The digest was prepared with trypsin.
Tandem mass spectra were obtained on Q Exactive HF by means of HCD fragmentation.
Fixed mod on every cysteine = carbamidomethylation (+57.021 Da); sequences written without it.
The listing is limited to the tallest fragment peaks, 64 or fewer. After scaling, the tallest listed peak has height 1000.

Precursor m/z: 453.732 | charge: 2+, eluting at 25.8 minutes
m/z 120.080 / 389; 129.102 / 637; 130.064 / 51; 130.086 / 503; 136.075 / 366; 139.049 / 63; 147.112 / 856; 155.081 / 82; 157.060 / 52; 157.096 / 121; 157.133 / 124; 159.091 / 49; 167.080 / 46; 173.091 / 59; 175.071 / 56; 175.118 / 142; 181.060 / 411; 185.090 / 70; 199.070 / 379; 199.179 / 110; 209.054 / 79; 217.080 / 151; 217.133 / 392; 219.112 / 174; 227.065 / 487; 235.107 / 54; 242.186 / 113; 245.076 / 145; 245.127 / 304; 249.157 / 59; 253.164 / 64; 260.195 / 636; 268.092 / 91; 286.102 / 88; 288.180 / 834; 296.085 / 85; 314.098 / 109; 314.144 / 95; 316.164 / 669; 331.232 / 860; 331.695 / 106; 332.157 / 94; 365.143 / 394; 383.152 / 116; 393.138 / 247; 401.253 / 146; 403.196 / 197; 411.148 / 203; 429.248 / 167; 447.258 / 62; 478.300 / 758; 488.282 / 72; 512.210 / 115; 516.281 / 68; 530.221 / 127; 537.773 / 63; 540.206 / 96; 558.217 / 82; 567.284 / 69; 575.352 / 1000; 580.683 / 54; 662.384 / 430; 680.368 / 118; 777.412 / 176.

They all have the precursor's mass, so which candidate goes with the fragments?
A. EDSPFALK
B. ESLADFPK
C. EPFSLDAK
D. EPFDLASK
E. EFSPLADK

A, that is, EDSPFALK. Series b and y, matched ions: 10 for A, 3 for B, 3 for C, 3 for D and 2 for E.

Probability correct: 0.99
Assignments: imm(F) (120.080), y1-18 (129.102), y1-17 (130.086), y1 (147.112), int(SP-28) (157.096), int(SP-18) (167.080), int(SP) (185.090), a2 (217.080), int(PF-28) (217.133), int(FA) (219.112), b2-18 (227.065), y2-18 (242.186), b2 (245.076), int(PF) (245.127), y2 (260.195), y5^2 (288.180), b3-18 (314.098), int(PFA) (316.164), y3 (331.232), y6^2 (331.695), int(SPF) (332.157), int(SPFA) (403.196), b4-18 (411.148), int(PFAL) (429.248), y4 (478.300), b5-18 (558.217), y5 (575.352), y6 (662.384), y7 (777.412)